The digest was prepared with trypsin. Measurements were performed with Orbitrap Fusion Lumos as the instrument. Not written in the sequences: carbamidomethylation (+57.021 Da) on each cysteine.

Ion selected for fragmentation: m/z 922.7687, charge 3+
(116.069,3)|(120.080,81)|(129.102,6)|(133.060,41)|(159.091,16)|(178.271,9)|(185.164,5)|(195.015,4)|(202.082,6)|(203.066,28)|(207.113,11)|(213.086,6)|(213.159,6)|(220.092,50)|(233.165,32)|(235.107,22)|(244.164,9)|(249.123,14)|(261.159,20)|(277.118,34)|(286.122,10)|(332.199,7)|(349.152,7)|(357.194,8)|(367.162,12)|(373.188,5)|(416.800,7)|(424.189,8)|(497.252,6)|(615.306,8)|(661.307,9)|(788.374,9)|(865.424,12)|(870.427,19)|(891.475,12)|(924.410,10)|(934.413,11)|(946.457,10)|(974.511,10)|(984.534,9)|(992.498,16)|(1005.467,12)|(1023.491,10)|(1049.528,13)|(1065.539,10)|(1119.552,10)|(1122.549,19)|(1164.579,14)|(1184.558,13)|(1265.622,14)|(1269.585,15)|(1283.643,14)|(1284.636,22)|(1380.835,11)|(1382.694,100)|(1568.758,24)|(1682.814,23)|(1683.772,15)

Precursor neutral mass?
First m/z − 1.00728, then × 3: 2765.284 Da.

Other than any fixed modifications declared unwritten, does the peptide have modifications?
No modification to report.

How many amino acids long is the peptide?
25 residues.

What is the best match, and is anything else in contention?
LFADELEGAHTVVWNGPMGVFEFSN
Assignment confidence: 99%

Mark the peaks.
120.080  immonium F
133.060  y1
159.091  immonium W
202.082  y2-H2O
203.066  y2-NH3
207.113  internal-FS-CO
220.092  y2
233.165  a2
235.107  internal-FS
249.123  internal-FE-CO
261.159  b2
277.118  internal-FE
286.122  internal-GPM
332.199  b3
349.152  y3-H2O
367.162  y3
424.189  internal-FEF
870.427  b16(2+)
946.457  b9
1184.558  b11
1265.622  b12-H2O
1283.643  b12
1382.694  b13
1568.758  b14
1682.814  b15
1683.772  y15

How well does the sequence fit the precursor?
m/z (calc) = 922.7671; error = +1.7 ppm.

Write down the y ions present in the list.
y1, y2, y3 and y15.

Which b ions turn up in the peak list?
b2, b3, b9, b11, b12, b13, b14, b15 and b16.

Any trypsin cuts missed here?
None were missed.